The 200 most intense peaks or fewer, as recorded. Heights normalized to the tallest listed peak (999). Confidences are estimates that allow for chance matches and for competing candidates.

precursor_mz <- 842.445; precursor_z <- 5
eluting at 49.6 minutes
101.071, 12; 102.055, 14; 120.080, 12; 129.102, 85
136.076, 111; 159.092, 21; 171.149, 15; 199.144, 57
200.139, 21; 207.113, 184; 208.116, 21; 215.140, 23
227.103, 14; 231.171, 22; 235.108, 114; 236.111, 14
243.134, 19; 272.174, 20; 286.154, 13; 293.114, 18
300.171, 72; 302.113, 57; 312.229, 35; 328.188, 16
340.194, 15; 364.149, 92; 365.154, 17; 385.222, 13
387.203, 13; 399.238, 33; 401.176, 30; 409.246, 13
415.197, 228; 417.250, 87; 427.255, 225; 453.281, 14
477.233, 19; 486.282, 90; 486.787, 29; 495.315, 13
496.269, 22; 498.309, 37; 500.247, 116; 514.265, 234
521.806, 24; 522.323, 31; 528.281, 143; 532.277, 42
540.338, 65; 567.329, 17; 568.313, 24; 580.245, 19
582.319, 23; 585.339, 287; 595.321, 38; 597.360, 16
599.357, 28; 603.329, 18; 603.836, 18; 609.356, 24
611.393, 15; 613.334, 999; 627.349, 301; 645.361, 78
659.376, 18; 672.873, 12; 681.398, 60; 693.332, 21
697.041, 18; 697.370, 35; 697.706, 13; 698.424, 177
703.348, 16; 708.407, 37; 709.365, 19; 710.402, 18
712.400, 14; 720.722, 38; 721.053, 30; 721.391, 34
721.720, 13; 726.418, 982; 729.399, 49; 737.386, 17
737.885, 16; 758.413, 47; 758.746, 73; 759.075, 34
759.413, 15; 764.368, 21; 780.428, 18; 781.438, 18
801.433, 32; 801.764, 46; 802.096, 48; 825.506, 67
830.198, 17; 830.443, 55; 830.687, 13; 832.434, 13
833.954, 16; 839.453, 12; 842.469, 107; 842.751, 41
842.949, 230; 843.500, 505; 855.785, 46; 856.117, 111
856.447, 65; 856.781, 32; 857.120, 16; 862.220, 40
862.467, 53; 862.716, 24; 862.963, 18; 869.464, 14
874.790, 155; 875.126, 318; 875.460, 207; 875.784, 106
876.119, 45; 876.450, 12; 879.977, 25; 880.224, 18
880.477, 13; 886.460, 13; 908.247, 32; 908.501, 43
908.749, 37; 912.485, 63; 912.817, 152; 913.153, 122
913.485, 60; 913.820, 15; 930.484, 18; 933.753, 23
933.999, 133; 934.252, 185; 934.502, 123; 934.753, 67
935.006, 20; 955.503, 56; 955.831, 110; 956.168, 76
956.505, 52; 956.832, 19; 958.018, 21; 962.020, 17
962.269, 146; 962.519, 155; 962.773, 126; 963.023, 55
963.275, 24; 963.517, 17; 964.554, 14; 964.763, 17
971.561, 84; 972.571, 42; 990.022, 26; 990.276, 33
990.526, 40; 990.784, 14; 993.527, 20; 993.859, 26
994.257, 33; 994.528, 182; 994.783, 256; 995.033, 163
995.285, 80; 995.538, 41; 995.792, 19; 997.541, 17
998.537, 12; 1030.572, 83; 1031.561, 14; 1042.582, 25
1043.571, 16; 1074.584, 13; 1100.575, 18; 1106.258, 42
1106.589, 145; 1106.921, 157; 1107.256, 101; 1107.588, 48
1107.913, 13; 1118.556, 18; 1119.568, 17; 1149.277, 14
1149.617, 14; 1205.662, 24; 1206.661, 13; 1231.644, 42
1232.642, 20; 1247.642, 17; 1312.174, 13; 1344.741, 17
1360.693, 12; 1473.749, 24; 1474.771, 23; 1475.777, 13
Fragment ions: y5 (659.38), y8 +PSK (971.56), y8++ (486.28), y9 +A (1042.58), y9++ (521.81), y10 +Y (1205.66), y10++ (603.33), y18+++ (697.04), y19+++ +A (720.72), y20+++ +I (758.41), y21+++ +E (801.43), y22+++ +Y (855.79), y23+++ +G (874.79), y24+++ +I (912.49), y25+++ +E (955.50), y29+++ (1106.26), b2 +AY (235.11), b3 +E (364.15), b4 +L (477.23), b5 +C (580.25), b6 +L (693.33), b7 +A (764.37), b10 +KPE (1118.56), b11 +L (1231.64), b12 +L (1344.74), b12++ (672.87), b13 +E (1473.75), b13++ (737.39), y1-H2O (129.10), a2 (207.11), Q immonium (101.07), E immonium (102.06), Y immonium (136.08), a2 iso1 (208.12), b2 iso1 (236.11), b3 iso1 (365.15), y8++ iso1 (486.79), y10++ iso1 (603.84), y18+++ iso1 (697.37), y18+++ iso2 (697.71), y19+++ iso1 (721.05), y19+++ iso2 (721.39), y19+++ iso3 (721.72), b13++ iso1 (737.89), y20+++ iso1 (758.75), y20+++ iso2 (759.08), y20+++ iso3 (759.41), y21+++ iso1 (801.76), y21+++ iso2 (802.10), y22+++ iso1 (856.12), y22+++ iso2 (856.45), y22+++ iso3 (856.78), y23+++ iso1 (875.13), y23+++ iso2 (875.46), y24+++ iso1 (912.82), y24+++ iso2 (913.15), y24+++ iso3 (913.49), y25+++ iso1 (955.83), y25+++ iso2 (956.17), y25+++ iso3 (956.51), y8 iso1 (972.57), y29+++ iso1 (1106.59), y29+++ iso2 (1106.92), y29+++ iso3 (1107.26), b10 iso1 (1119.57), y10 iso1 (1206.66), b11 iso1 (1232.64)
Peptide: AYELCLAKPELLEIGYEIAGDRIEEAIYAPSKVERQK
Confidence in the match: near certain, 99%
Modifications: none | Elemental formula: C189H303N47O59S | Bonds covered: 21 of 36 | From protein: Polyribonucleotide nucleotidyltransferase (pnp, B2UNA9) | Location: 231-267 | Taxon: Akkermansia muciniphila | Precursor neutral mass: 4207.189 Da | Order not fixed by the main ion series: A1-Y2, P9-E10, G20-I27, P30-K32, V33-K37

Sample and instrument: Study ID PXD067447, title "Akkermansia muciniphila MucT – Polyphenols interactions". Species: Akkermansia muciniphila ATCC BAA-835. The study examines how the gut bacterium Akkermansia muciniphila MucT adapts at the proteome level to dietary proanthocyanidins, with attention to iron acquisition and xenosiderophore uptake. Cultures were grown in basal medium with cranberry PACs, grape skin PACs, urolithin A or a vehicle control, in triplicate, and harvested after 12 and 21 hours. Sample conditions: strain: MucT (ATCC BAA-835); material: cells; medium: basal medium; treatment: vehicle control; time: 21 h. Proteolytic enzyme: trypsin. Spectra were recorded on Orbitrap Exploris 480 using HCD fragmentation.